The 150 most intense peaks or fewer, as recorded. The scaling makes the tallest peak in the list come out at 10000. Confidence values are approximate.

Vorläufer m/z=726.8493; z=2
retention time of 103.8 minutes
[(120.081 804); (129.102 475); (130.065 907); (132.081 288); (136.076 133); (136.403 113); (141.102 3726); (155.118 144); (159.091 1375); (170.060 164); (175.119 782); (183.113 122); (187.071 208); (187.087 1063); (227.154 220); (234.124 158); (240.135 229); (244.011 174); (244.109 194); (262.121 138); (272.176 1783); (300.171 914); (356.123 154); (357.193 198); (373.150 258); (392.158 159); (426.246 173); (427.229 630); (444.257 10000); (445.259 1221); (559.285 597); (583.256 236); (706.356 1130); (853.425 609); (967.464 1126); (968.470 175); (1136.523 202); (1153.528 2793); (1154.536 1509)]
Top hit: LWGENFFDPATR (98%)
Mods: none; Elemental formula: C68H93N17O19; Bond coverage: 8 of 11; Protein: Elongation factor 2 (LOS1, Q9ASR1); Location: 244-255; Organism: Arabidopsis thaliana; Order not fixed by the main ion series: L1-W2, P9-T11
Peak annotations:
ion	m/z
imm F	120.081
imm W	159.091
y1	175.119
int(GE)	187.071
int(NF-CO)	234.124
int(WG)	244.109
int(NF)	262.121
a2	272.176
b2	300.171
b3	357.193
int(WGE)	373.150
y4-H2O	426.246
y4-NH3	427.229
y4	444.257
y4+i	445.259
y5	559.285
b5-NH3	583.256
y6	706.356
y7	853.425
y8	967.464
y8+i	968.470
y10	1153.528
y10+i	1154.536

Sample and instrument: Sample species: Arabidopsis thaliana. Experimental condition: material: seedlings; genotype: expressing LTi6b-GFP; treatment: control bait LTi6b-GFP; time: 10 days old; extract: GFP-Trap immunoprecipitation, on-bead trypsin digest. Enzyme: trypsin. Peptides were fragmented with HCD and the spectra were recorded on Q Exactive.